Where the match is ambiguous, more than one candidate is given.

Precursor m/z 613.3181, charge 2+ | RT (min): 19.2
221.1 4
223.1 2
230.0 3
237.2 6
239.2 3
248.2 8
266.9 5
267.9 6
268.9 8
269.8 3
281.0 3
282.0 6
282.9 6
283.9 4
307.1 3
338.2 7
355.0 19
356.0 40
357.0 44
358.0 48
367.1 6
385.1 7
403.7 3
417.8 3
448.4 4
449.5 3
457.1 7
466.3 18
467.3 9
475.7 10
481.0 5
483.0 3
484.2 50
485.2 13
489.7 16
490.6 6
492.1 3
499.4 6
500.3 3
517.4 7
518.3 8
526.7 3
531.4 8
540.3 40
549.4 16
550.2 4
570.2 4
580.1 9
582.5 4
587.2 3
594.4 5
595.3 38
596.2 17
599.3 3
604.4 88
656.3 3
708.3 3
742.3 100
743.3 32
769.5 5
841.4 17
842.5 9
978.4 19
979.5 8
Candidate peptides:
  GRNEIGDVHTK (prob. 99%)
Molecular formula: C50H84N18O18
Theoretical neutral mass: 1224.6211 Da
Intensity explained: 52%
Organism: Thermaerobacillus caldiproteolyticus
Neutral mass: 1224.622 Da
Order taken from the database: G1-E4, G6-D7
Interpreted peaks:
230.0 → y2-H2O
248.2 → y2
367.1 → y3-H2O
457.1 → b4
466.3 → y4-H2O
484.2 → y4
485.2 → y4 iso1
489.7 → b9²⁺
540.3 → b10²⁺
570.2 → b5
604.4 → p-H2O²⁺
656.3 → y6
742.3 → b7
743.3 → b7 iso1
769.5 → y7
841.4 → b8
842.5 → b8 iso1
978.4 → b9
979.5 → b9 iso1

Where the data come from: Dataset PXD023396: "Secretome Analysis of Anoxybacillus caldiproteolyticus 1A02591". The material is from Thermaerobacillus caldiproteolyticus. Cleavage enzyme: trypsin. The peptide ions were fragmented by CID; the mass spectrometer was LTQ Orbitrap Elite. Fragment tolerance: 0.5 m/z.